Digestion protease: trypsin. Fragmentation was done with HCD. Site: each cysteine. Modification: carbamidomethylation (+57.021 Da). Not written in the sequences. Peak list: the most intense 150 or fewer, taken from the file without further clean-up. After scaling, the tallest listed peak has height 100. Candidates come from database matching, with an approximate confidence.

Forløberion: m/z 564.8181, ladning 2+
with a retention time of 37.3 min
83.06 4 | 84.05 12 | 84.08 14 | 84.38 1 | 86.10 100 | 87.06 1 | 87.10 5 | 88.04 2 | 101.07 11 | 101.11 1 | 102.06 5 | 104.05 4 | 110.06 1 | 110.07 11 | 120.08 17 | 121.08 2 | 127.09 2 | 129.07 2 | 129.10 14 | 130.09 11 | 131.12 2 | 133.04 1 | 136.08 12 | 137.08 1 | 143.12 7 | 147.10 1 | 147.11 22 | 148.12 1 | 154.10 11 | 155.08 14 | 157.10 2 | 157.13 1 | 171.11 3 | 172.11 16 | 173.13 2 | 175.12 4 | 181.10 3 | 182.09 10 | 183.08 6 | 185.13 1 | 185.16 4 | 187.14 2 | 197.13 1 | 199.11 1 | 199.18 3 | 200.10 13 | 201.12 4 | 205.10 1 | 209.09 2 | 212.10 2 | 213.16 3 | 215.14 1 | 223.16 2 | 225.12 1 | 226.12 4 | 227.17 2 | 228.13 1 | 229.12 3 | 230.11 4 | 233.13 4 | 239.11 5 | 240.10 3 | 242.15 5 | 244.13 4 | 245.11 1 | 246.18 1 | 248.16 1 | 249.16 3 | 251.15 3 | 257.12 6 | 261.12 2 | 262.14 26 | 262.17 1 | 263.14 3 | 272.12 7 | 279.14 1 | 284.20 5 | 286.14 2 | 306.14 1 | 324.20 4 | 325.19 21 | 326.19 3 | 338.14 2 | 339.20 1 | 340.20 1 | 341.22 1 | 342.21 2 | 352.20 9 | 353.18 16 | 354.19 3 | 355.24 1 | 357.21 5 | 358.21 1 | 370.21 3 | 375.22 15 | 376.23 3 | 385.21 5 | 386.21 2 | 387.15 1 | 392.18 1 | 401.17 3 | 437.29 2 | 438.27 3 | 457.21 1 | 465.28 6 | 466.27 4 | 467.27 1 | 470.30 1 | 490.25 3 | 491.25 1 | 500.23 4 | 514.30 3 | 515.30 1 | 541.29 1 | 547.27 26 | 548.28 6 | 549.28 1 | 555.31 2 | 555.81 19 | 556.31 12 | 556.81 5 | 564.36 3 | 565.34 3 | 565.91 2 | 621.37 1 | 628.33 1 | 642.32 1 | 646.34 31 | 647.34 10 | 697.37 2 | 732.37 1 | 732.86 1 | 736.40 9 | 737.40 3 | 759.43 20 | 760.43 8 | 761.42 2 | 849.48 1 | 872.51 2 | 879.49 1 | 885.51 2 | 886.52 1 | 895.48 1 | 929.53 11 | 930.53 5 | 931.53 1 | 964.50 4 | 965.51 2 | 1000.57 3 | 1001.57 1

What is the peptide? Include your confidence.
QAGLIVGDIDK - 99%

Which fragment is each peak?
[(84.05, "immonium Q-NH3"), (84.08, "immonium K-NH3"), (86.10, "immonium L/I"), (87.10, "immonium L/I 13C"), (88.04, "immonium D"), (101.07, "a1"), (101.11, "immonium K"), (129.07, "internal AG"), (129.10, "y1-H2O"), (130.09, "y1-NH3"), (143.12, "internal GL-CO"), (147.11, "y1"), (148.12, "y1 13C"), (157.10, "internal VG"), (171.11, "internal GL"), (172.11, "a2"), (182.09, "b2-H2O"), (183.08, "b2-NH3"), (185.16, "internal IV-CO"), (199.18, "internal LI-CO"), (200.10, "b2"), (201.12, "internal DI-CO"), (213.16, "internal IV"), (227.17, "internal LI"), (229.12, "internal DI"), (239.11, "b3-H2O"), (240.10, "b3-NH3"), (242.15, "internal AGL"), (244.13, "y2-H2O"), (245.11, "y2-NH3"), (257.12, "b3"), (262.14, "y2"), (263.14, "y2 13C"), (272.12, "internal VGD"), (284.20, "internal GLI"), (286.14, "internal GDI"), (342.21, "a4"), (352.20, "b4-H2O"), (353.18, "b4-NH3"), (354.19, "b4-NH3 13C"), (355.24, "internal AGLI"), (357.21, "y3-H2O"), (358.21, "y3-H2O 13C"), (370.21, "b4"), (375.22, "y3"), (376.23, "y3 13C"), (385.21, "internal IVGD"), (386.21, "internal IVGD 13C"), (401.17, "internal GDID"), (465.28, "b5-H2O"), (490.25, "y4"), (491.25, "y4 13C"), (547.27, "y5"), (548.28, "y5 13C"), (549.28, "y5 13C2"), (555.81, "precursor-H2O²⁺"), (556.31, "precursor-H2O²⁺ 13C"), (556.81, "precursor-H2O²⁺ 13C2"), (621.37, "b7-H2O"), (628.33, "y6-H2O"), (646.34, "y6"), (647.34, "y6 13C"), (736.40, "b8-H2O"), (737.40, "b8-H2O 13C"), (759.43, "y7"), (760.43, "y7 13C"), (849.48, "b9-H2O"), (872.51, "y8"), (929.53, "y9"), (930.53, "y9 13C"), (964.50, "b10-H2O"), (965.51, "b10-H2O 13C"), (1000.57, "y10"), (1001.57, "y10 13C")]

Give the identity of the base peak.
The peak at m/z 86.10 is assigned to immonium L/I, which represents the immonium ion of leucine or isoleucine.